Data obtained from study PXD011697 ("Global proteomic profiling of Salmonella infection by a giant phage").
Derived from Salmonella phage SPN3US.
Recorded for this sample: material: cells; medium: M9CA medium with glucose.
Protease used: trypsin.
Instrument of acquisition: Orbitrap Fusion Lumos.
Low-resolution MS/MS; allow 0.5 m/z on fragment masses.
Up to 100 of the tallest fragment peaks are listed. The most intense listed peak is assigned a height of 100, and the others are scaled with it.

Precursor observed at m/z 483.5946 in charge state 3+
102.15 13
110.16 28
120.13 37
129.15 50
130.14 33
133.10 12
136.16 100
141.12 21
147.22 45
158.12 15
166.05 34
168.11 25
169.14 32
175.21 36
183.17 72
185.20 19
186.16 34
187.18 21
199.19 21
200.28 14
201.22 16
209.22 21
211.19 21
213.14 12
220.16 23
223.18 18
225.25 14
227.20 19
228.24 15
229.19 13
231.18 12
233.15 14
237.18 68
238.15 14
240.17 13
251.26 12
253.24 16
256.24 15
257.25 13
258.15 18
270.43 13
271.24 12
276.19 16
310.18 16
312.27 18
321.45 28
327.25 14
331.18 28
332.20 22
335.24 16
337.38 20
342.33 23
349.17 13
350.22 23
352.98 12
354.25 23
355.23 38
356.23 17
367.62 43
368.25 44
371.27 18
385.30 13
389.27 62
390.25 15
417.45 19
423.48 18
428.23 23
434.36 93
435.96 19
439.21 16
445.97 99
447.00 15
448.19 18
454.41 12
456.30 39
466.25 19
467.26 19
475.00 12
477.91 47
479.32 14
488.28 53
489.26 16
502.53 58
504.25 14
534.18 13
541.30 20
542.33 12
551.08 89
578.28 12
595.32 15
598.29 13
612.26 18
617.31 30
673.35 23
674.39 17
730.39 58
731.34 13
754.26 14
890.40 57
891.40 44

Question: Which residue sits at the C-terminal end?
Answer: Arginine [R].

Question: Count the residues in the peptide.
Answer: The peptide has 12 residues.

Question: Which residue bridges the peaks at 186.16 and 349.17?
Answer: A gap of 163.01 fits tyrosine (Y), residue mass 163.06.

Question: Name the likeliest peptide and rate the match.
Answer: QGYPIGC[+57.0215]K[+57.0215]VTLR
Match probability: 0.90
Could also be: none

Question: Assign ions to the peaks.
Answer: 136.16 [Y immonium]; 158.12 [a2 or y1-NH3]; 168.11 [b2-H2O]; 175.21 [y1]; 186.16 [b2]; 331.18 [b3-H2O]; 349.17 [b3]; 367.62 [y9+++]; 389.27 [y3]; 390.25 [y3 iso1]; 417.45 [y6++]; 428.23 [b4-H2O]; 445.97 [y7++]; 477.91 [p-H2O+++]; 488.28 [y4]; 489.26 [y4 iso1]; 502.53 [y8++]; 541.30 [b5-H2O]; 551.08 [y9++]; 673.35 [y5]; 890.40 [y7]

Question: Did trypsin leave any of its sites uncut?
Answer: None present.

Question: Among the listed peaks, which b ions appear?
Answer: b2 and b3.

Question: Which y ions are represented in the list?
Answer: y1, y3, y4, y5, y6, y7, y8 and y9.